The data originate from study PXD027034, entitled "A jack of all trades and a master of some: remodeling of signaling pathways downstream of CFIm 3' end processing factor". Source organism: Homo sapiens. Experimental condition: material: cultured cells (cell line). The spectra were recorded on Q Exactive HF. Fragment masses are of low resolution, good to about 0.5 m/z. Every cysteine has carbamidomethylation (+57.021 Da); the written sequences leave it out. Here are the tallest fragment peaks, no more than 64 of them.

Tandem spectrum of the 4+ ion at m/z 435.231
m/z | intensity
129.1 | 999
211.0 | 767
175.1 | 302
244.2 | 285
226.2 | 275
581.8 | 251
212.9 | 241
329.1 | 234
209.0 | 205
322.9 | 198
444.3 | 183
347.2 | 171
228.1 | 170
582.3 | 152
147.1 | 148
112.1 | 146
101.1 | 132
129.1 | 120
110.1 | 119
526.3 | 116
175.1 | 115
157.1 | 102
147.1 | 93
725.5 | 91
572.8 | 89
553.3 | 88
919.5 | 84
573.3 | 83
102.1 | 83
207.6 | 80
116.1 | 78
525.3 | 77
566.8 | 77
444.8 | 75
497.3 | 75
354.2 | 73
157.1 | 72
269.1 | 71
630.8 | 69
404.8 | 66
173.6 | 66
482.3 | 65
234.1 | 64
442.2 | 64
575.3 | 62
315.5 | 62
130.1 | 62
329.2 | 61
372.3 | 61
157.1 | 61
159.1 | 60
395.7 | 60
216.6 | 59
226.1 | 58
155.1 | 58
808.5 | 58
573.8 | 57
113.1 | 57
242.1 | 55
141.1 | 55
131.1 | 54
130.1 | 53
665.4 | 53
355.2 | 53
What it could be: unidentified